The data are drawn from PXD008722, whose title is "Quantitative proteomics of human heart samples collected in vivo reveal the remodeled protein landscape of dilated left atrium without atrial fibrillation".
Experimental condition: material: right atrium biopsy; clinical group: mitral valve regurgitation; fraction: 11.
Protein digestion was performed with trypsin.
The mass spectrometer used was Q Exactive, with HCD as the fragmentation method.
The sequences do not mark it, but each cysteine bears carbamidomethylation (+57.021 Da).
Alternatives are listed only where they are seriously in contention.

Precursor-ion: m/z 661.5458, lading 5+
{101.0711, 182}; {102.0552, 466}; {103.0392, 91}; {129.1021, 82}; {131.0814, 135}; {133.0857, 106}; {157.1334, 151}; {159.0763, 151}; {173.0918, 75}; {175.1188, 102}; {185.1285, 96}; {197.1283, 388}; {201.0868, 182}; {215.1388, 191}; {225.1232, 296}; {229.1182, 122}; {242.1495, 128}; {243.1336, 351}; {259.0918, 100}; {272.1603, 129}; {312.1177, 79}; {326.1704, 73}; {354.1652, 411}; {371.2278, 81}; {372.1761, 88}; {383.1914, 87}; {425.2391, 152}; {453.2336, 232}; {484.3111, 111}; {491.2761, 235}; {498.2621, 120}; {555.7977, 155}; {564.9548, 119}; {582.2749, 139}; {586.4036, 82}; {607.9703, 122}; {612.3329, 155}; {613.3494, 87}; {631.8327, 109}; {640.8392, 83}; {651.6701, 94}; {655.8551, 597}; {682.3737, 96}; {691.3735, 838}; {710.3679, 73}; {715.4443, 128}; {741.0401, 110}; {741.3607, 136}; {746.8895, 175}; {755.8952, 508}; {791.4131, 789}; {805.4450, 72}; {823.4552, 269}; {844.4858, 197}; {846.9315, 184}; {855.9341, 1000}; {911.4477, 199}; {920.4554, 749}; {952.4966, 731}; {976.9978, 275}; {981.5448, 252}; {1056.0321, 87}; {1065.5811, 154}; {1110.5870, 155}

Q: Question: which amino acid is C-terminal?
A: R, arginine.

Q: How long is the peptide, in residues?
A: Peptide length = 29 residues.

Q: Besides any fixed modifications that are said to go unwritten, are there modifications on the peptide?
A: The answer is yes: cyclisation to pyroglutamate on the N-terminus.

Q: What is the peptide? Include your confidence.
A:
1. (pyro)-QLEVEKLELQSALEEAEASLEHEEGKILR - 99%

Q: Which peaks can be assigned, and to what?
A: y1 = 175.1188, y5 = 586.4036, y6 = 715.4443, y7 = 844.4858, y8 = 981.5448, y8(2+) = 491.2761, y9 = 1110.5870, y9(2+) = 555.7977, y11(2+) = 655.8551, y12(2+) = 691.3735, y13(2+) = 755.8952, y14(2+) = 791.4131, y15(2+) = 855.9341, y16(2+) = 920.4554, y17(2+) = 976.9978, y17(3+) = 651.6701, y19(2+) = 1056.0321, b2 = 225.1232, b3 = 354.1652, b4 = 453.2336, b5 = 582.2749, b6 = 710.3679, b7 = 823.4552, b8 = 952.4966, b9 = 1065.5811, b11(2+) = 640.8392, y12-H2O(2+) = 682.3737, y13-H2O(2+) = 746.8895, y15-H2O(2+) = 846.9315, y16-H2O(2+) = 911.4477, b7-H2O = 805.4450, b11-H2O(2+) = 631.8327, a2 = 197.1283, a3 = 326.1704, a4 = 425.2391, internal SA-CO = 131.0814, internal AL-CO = 157.1334, internal SA = 159.0763, internal EA-CO = 173.0918, internal AL = 185.1285, internal EA = 201.0868, internal LE-CO = 215.1388, internal EV = 229.1182, internal LQ = 242.1495, internal LE = 243.1336, internal EE = 259.0918, internal SAL = 272.1603, internal EKL = 371.2278, internal LEE = 372.1761, internal KLEL = 484.3111, immonium Q = 101.0711, immonium E = 102.0552

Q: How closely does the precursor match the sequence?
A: Calculated m/z 661.5449 implies an error of +1.3 ppm.

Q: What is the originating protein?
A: Myosin-6 (MYH6, P13533), residues 1534 to 1562.